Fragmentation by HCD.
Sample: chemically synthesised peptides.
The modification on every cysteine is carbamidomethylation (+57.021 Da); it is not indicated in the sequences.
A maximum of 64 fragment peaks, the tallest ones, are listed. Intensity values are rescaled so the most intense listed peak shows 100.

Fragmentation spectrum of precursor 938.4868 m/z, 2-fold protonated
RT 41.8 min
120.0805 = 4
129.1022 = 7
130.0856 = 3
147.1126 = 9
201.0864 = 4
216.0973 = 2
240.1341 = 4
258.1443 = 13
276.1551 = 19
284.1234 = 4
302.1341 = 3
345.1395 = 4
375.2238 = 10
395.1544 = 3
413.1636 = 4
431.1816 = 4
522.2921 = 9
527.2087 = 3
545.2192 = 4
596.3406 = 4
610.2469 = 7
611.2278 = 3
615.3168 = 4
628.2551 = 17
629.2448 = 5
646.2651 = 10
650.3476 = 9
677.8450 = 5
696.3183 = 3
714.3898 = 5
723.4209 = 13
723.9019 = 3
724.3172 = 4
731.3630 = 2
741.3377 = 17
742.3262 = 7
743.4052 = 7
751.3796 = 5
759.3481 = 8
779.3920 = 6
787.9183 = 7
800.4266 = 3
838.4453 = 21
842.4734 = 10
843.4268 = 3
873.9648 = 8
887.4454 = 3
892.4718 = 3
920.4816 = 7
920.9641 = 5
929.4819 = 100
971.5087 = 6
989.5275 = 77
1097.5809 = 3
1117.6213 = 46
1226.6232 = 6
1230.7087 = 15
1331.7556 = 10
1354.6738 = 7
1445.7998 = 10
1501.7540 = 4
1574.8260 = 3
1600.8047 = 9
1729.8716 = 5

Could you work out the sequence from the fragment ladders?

The precursor m/z of 938.4868 at charge 2+ translates to a neutral mass of 1874.959 Da.

We read the y series from the C-terminus, starting from water plus a proton (19.018):
y1 147.1126: +128.0948 = K
y2 276.1551: +129.0425 = E
y3 375.2238: +99.0687 = V
y4 522.2921: +147.0683 = F
y5 650.3476: +128.0555 = Q
y6 779.3920: +129.0444 = E
y7 892.4718: +113.0798 = L/I
y8 989.5275: +97.0557 = P
y9 1117.6213: +128.0938 = K
y10 1230.7087: +113.0874 = L/I
y11 1331.7556: +101.0469 = T
y12 1445.7998: +114.0442 = N
y13 1574.8260: +129.0262 = E
Last y ion to MH+: 301.14 = a gap of unknown composition

b series, read from the N-terminus, beginning at a proton (1.007):
b2 201.0864: +200.0791 = tentatively A + E, order unknown
b3 302.1341: +101.0477 = T
b4 431.1816: +129.0475 = E
b5 545.2192: +114.0376 = N
b6 646.2651: +101.0459 = T
b7 759.3481: +113.0830 = L/I
b8 887.4454: +128.0973 = K
b10 1097.5809: +210.1355 = tentatively L/I + P, order unknown
b11 1226.6232: +129.0423 = E
b12 1354.6738: +128.0506 = Q
b13 1501.7540: +147.0802 = F
b14 1600.8047: +99.0507 = V
From the final b ion to the full peptide (MH+, water subtracted): 257.15 = tentatively E + K, or R + T, order unknown

Putting the steps together: {200.0791}TENTLKPLEQFVEK. This is not a full sequence. Leu and Ile weigh the same, so both are written L.

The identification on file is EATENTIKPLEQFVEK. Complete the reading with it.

- EA: calculated 200.080, observed 200.0791
The whole peptide comes to 1874.963 Da, against 1874.959 measured.

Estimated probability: 0.99
Fragment assignments:
parent-H2O++: 929.4819
y8: 989.5275
y9: 1117.6213
y14++: 838.4453
y2: 276.1551
b7-H2O: 741.3377
b6-H2O: 628.2551
y10: 1230.7087
y2-H2O: 258.1443
b6: 646.2651
y12: 1445.7998
y11: 1331.7556
y3: 375.2238
y5: 650.3476
y1: 147.1126
b14: 1600.8047
y4: 522.2921
y15++: 873.9648
b7: 759.3481
b7-NH3: 742.3262
b12: 1354.6738
y13++: 787.9183
y1-H2O: 129.1022
b11: 1226.6232
y6: 779.3920
y8-H2O: 971.5087
y12-H2O++: 714.3898
b12++: 677.8450
b15: 1729.8716
b13++: 751.3796
b6-NH3: 629.2448
F immonium: 120.0805
b4-H2O: 413.1636
b4: 431.1816
internal-TEN: 345.1395
internal-PLEQF: 615.3168
b3-H2O: 284.1234
b13: 1501.7540
b5: 545.2192
b2: 201.0864
b10: 1097.5809
b5-H2O: 527.2087
y13: 1574.8260
b3: 302.1341
y1-NH3: 130.0856
y7: 892.4718
b8: 887.4454
internal-NT: 216.0973